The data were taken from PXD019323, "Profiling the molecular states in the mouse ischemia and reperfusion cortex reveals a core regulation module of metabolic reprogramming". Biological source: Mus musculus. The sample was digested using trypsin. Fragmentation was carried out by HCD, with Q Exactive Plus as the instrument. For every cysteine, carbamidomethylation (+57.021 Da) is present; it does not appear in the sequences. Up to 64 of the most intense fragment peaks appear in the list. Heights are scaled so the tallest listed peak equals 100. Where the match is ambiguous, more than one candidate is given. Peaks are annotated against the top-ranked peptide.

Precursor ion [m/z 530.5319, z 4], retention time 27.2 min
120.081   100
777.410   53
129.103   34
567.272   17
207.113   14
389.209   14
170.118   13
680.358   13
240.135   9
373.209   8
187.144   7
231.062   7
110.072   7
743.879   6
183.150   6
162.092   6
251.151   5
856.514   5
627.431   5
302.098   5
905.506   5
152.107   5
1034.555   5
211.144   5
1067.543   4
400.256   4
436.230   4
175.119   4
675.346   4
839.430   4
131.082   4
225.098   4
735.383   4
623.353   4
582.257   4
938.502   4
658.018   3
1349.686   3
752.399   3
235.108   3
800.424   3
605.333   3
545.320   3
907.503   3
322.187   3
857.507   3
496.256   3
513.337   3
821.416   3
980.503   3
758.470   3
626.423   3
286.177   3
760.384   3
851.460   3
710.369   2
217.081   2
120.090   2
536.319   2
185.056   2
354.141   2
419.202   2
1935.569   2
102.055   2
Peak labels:
* 102.055 = imm E
* 110.072 = imm H
* 120.081 = imm F
* 175.119 = y(1)
* 183.150 = int(PL-CO)
* 207.113 = a(2)
* 211.144 = int(PL)
* 217.081 = int(SE)
* 225.098 = int(HS)
* 235.108 = b(2)
* 251.151 = int(LH)
* 286.177 = int(AK[+86.0368])
* 322.187 = y(2)
* 354.141 = int(HSE)
* 373.209 = int(SAK[+86.0368])
* 389.209 = y(6)++
* 419.202 = y(3)-NH3
* 436.230 = y(3)
* 496.256 = y(12)+++
* 536.319 = int(AK[+86.0368]LH)
* 567.272 = y(4)
* 605.333 = y(14)+++
* 658.018 = y(16)+++
* 675.346 = y(11)++
* 680.358 = y(5)
* 743.879 = y(12)++
* 760.384 = y(6)-NH3
* 777.410 = y(6)
* 800.424 = y(13)++
* 905.506 = y(7)
* 1034.555 = y(8)
* 1067.543 = b(9)-H2O
* 1349.686 = y(11)
Ranked matches:
1) FSAK[+86.0368]LHSEVEKPLMNFR - 0.90
PTMs: hydroxyisobutyrylation on K4
Molecular formula: C96H151N25O27S
Theoretical neutral mass: 2118.0932 Da
Precursor mass error: +2.5 ppm
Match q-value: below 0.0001
Taxon: Mus musculus
Observed mass: 2118.098 Da